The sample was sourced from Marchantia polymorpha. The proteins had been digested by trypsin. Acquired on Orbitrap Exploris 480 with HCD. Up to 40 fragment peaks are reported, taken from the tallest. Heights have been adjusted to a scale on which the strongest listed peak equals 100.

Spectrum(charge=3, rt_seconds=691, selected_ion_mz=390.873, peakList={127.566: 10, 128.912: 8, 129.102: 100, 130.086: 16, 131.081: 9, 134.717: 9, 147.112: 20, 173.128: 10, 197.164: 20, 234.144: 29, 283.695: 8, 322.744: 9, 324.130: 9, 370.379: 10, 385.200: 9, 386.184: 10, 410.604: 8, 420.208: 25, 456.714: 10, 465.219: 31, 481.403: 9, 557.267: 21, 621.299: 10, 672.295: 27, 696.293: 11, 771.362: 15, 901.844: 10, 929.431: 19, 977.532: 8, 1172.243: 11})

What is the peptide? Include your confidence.
  KLGTVDHGESK: very high, 99%

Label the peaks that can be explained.
y1-H2O at 129.102, y1-NH3 at 130.086, y1 at 147.112, y2 at 234.144, HGE internal at 324.130, parent-NH3³⁺ at 385.200, y7²⁺ at 386.184, y4 at 420.208, y9²⁺ at 465.219, y5 at 557.267, y6 at 672.295, y7 at 771.362, y9 at 929.431